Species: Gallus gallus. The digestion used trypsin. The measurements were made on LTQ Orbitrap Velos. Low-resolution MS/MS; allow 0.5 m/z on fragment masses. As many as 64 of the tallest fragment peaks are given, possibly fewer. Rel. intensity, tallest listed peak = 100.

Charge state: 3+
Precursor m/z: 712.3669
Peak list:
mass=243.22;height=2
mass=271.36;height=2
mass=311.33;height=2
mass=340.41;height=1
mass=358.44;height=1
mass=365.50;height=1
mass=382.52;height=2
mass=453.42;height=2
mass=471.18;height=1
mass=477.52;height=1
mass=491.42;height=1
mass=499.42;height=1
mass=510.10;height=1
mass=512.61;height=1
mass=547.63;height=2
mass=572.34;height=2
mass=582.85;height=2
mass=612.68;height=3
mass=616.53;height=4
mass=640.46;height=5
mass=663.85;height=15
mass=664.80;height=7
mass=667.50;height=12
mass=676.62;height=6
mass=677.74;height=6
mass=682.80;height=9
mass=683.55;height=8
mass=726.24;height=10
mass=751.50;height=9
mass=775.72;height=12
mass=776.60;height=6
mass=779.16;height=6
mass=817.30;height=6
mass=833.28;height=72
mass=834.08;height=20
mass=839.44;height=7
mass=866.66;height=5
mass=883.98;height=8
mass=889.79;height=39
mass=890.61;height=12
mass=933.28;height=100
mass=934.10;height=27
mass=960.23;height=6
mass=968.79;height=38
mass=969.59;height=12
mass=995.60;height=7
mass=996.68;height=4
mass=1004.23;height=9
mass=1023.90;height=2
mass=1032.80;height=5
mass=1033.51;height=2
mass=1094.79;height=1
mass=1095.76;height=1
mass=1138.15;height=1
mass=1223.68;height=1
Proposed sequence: AGAASLDVVQEVEYVKEEAK, 0.99
Modified residues: none
Formula: C93H151N23O34
Theoretical neutral mass: 2134.0794 Da
Mass error: -0.2 ppm
Explained intensity: 60%
Cleavages seen: 11 of 19
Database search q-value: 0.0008
Source protein: Probable ATP-dependent RNA helicase DDX41 (DDX41, A0A8V0Y242)
Protein positions: 396-415
Species: Gallus gallus
Order taken from the database: E11-E13, Y14-K20
Peak annotations: 933.28 y16++; 833.28 y14++; 889.79 y15++; 968.79 y17++; 667.50 y11-H2O++ or b8-H2O; 775.72 y13++; 726.24 y12++; 1004.23 y18++; 682.80 y19-H2O+++; 676.62 y11++; 866.66 y7; 1032.80 y19++; 612.68 y10++; 1223.68 y10